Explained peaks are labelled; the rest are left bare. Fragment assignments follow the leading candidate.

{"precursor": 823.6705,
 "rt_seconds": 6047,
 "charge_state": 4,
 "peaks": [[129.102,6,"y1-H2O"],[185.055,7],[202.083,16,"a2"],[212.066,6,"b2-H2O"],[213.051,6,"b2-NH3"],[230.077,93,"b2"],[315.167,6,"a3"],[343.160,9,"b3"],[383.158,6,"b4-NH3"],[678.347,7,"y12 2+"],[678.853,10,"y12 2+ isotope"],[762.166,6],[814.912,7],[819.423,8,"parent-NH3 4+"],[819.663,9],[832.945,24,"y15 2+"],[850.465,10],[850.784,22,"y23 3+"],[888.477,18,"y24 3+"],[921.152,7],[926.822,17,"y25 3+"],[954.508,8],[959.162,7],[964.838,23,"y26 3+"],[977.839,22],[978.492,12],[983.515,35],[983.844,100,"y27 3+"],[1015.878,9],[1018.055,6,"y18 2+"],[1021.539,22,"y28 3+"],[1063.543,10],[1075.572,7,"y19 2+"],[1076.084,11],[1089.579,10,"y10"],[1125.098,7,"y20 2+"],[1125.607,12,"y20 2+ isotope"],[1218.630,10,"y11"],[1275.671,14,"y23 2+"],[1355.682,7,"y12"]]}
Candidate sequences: {"DNLGNDLSN(deam)VVDKLEPVLHEGLETVDNTLK": "80%", "DNLGN(deam)DLSNVVDKLEPVLHEGLETVDNTLK": "10%"}
Measured neutral mass: 3290.653 Da

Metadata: Source organism: Homo sapiens. How were the ions fragmented? By HCD.